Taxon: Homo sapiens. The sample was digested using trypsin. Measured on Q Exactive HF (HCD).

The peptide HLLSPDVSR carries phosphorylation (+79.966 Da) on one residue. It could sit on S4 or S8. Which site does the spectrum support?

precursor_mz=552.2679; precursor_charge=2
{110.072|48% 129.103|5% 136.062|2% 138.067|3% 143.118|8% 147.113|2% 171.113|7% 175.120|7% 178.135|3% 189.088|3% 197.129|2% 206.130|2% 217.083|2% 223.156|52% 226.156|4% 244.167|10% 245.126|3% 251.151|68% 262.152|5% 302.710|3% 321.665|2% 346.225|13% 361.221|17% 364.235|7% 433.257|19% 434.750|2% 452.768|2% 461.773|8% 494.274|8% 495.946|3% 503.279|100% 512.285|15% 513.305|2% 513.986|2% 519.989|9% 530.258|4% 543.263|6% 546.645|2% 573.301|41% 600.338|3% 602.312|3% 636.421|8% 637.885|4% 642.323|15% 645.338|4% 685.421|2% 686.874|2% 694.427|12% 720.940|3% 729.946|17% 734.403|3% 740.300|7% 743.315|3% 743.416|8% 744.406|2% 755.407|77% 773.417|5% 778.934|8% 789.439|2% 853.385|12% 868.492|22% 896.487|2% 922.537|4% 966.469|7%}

The modification resides on S4; written in full, HLLS[Phospho]PDVSR. Looking at y2 at 262.152, y3 at 361.221 and y5 at 573.301, the match is with S4, not with S8.

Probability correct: 0.99
What each peak is: parent-H3PO4(2+) 503.279, y7-H3PO4 755.407, b2 251.151, a2 223.156, imm H 110.072, y5 573.301, y8-H3PO4 868.492, b4-H3PO4 433.257, y3 361.221, y6-H3PO4 642.323, b3-H2O 346.225, y7 853.385, b3 364.235, y6 740.300, y8 966.469, y1 175.120, parent-H2O(2+) 543.263, y2 262.152, b6-H3PO4 645.338, b6 743.315, y2-NH3 245.126, b7-H3PO4 744.406, y6-H3PO4(2+) 321.665, y8-H3PO4(2+) 434.750